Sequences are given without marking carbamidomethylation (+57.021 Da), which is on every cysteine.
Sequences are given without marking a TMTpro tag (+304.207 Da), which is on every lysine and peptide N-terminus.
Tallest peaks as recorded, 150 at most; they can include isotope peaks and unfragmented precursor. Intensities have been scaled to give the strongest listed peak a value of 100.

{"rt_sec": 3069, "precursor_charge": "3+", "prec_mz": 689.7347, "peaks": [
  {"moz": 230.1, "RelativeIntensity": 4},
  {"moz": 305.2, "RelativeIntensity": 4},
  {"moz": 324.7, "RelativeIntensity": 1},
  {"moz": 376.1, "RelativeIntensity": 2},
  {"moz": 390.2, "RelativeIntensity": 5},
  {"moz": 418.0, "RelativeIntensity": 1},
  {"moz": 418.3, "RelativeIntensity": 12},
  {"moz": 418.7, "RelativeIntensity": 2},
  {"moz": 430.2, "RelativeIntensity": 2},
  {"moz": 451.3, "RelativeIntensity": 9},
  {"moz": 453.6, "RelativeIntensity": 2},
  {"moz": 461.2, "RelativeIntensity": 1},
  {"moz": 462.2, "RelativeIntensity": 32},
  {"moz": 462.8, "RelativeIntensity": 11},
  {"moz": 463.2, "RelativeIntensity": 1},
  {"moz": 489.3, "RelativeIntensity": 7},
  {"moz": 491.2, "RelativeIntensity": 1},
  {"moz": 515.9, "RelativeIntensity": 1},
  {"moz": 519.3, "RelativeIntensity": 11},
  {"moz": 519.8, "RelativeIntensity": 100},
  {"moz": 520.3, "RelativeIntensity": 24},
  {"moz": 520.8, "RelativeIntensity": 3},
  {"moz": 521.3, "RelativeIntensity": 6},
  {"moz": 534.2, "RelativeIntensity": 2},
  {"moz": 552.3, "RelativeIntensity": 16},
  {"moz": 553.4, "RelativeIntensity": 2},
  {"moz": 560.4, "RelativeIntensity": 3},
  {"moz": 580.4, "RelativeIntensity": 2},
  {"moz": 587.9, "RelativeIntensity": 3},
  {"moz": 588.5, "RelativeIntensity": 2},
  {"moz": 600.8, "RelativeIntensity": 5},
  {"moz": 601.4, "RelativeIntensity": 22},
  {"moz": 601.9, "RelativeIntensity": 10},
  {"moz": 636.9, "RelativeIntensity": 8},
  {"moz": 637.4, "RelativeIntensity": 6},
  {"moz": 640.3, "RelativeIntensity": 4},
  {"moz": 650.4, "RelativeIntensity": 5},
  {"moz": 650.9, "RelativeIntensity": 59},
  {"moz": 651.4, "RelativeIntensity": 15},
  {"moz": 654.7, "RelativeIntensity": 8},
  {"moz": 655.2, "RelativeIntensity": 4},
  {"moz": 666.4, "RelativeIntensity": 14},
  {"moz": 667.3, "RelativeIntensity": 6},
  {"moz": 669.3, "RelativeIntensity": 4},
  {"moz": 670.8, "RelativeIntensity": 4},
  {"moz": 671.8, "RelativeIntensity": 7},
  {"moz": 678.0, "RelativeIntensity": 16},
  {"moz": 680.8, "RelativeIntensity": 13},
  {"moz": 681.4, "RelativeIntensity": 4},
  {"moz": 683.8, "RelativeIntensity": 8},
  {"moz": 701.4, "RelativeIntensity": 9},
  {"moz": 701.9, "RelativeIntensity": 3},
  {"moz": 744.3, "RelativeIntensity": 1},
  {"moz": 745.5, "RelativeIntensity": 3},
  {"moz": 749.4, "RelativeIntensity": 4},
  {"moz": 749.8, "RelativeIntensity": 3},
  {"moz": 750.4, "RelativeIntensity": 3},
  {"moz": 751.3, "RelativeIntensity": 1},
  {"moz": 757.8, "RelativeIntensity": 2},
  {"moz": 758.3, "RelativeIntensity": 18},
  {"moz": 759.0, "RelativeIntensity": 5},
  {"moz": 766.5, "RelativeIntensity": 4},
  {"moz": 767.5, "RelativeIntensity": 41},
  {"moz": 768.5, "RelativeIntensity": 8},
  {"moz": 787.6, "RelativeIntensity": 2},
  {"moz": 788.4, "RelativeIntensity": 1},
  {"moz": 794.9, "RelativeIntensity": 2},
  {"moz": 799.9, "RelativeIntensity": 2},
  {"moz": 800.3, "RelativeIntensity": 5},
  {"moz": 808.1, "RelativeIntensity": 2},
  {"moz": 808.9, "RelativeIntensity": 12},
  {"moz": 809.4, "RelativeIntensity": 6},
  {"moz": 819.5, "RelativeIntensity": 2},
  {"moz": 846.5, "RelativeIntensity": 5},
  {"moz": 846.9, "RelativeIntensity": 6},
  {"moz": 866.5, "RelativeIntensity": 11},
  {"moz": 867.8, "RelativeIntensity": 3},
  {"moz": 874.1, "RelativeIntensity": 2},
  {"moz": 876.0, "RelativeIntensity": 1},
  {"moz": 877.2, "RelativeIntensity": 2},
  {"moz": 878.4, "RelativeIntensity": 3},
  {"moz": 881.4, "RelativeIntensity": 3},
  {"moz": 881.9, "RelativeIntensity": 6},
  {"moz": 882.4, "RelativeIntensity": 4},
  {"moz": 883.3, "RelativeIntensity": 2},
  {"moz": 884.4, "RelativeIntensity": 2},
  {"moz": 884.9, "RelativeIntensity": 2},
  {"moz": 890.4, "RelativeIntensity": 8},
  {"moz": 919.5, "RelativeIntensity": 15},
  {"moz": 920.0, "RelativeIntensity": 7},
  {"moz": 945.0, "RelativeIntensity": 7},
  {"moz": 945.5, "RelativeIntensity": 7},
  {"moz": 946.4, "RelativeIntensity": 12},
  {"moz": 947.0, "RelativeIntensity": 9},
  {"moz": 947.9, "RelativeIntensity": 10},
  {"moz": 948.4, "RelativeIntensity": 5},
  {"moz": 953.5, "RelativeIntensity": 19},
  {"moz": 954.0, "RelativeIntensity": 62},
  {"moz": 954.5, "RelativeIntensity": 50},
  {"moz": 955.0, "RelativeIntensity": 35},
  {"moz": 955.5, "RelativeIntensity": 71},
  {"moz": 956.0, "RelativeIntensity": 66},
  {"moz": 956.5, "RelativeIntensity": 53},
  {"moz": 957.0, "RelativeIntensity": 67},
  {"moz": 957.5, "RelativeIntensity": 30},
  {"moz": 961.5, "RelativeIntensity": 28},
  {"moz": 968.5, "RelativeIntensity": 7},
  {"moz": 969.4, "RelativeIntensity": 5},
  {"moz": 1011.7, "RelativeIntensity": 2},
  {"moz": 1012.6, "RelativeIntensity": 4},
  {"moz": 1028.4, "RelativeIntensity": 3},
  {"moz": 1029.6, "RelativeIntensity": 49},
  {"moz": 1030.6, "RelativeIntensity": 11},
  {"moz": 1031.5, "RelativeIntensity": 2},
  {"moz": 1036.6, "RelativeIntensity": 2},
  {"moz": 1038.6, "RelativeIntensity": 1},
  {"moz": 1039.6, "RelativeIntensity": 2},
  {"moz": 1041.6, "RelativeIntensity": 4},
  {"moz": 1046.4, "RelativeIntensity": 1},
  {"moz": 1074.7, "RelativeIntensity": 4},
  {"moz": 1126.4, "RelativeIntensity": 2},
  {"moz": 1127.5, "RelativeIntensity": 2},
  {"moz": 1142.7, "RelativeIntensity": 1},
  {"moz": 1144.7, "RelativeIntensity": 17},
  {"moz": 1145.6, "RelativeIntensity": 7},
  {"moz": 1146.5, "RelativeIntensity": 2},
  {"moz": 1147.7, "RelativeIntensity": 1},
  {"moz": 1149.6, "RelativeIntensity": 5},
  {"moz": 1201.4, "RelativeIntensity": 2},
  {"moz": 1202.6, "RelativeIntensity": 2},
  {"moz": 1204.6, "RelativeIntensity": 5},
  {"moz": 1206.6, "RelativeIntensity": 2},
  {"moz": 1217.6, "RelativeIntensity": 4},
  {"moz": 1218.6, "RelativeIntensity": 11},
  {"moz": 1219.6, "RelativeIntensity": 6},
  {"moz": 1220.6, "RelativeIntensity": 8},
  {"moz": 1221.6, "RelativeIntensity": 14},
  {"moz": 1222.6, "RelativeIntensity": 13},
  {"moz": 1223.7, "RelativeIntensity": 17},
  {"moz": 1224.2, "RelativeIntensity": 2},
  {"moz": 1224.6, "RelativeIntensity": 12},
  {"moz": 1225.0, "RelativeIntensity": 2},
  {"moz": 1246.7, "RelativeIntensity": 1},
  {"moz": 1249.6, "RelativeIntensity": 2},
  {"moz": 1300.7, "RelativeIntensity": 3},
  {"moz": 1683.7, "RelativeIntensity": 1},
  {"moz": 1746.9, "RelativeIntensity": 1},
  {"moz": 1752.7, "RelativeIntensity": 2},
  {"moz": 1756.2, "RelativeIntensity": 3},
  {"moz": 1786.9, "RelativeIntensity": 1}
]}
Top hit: AKDDYVTNTK, 99%
Mods: only the fixed ones | Molecular formula: C73[13C]21H154N16[15N]6O28 | Precursor mass error: -0.3 ppm | Intensity explained: 31% | Backbone bonds with an ion: 8 of 9 | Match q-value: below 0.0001 | Order not fixed by the main ion series: K2-D3
Interpreted peaks:
y(1)	451.3
y(2)	552.3
y(3)	666.4
y(4)	767.5
y(5)	866.5
y(6)	1029.6
y(7)	1144.7
y(9)++	846.5
b(3)++	462.2
b(4)++	519.8
b(5)++	601.4
b(6)	1300.7
b(6)++	650.9
b(7)++	701.4
b(8)++	758.3
b(9)++	808.9
precursor-H2O+++	683.8
y(2) M+1	553.4
y(3) M+1	667.3
y(4) M+1	768.5
y(6) M+1	1030.6
y(7) M+1	1145.6

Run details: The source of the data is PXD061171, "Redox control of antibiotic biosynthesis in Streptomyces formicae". Source organism: Streptomyces formicae. Sample details: material: whole-cell biomass; medium: SFM agar; time: 5 days growth. The protease here was trypsin. Precursors were fragmented using CID; instrument: Orbitrap Eclipse. The fragment scans are low resolution (about ±0.5 m/z).